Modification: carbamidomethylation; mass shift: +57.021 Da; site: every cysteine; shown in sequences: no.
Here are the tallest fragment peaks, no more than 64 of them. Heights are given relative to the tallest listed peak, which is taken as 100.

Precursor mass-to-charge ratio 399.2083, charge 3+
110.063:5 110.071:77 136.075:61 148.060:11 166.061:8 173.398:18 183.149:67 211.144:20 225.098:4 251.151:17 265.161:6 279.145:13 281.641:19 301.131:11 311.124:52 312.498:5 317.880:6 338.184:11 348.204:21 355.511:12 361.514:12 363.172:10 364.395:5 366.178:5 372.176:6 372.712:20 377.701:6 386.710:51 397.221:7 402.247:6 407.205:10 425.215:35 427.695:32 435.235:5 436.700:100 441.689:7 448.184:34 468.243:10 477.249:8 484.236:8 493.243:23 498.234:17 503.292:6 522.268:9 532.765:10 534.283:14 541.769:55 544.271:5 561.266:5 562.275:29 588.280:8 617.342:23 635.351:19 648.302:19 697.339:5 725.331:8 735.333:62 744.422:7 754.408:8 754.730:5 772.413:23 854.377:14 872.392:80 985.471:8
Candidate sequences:
1) LPIHSSIHYE 0.99
Modified residues: none; Formula: C55H82N14O16; Theoretical neutral mass: 1194.6033 Da; Error: -0.2 ppm; Cleavages seen: 9 of 9; Species: Ferrimicrobium acidiphilum; Order not fixed by the main ion series: none
Identified fragments: imm(H) at 110.071, imm(Y) at 136.075, y1 at 148.060, a2 at 183.149, b2 at 211.144, int HS at 225.098, int IH at 251.151, int HY at 301.131, y2 at 311.124, int IHS at 338.184, int PIH at 348.204, y9^3 at 361.514, int IHSS at 425.215, y7-H2O^2 at 427.695, int PIHS at 435.235, y7^2 at 436.700, y3 at 448.184, y8-H2O^2 at 484.236, y8^2 at 493.243, int PIHSS at 522.268, y9-H2O^2 at 532.765, y9^2 at 541.769, y4 at 561.266, b6-H2O at 617.342, b6 at 635.351, y5 at 648.302, y6 at 735.333, y7-H2O at 854.377, y7 at 872.392, y8 at 985.471

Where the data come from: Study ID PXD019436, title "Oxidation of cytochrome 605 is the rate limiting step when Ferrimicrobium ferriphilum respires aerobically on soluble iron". Taxonomy: Ferrimicrobium acidiphilum DSM 19497. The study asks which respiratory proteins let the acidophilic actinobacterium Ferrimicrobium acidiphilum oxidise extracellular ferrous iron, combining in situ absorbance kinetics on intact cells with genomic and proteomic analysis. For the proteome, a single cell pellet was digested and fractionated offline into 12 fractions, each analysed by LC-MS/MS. Recorded for this sample: run type: fraction series; strain: DSM 19497; material: cells; fraction: basic reverse phase fraction 09. Digest: trypsin. The measurements used Orbitrap Fusion as the mass spectrometer and HCD for fragmentation.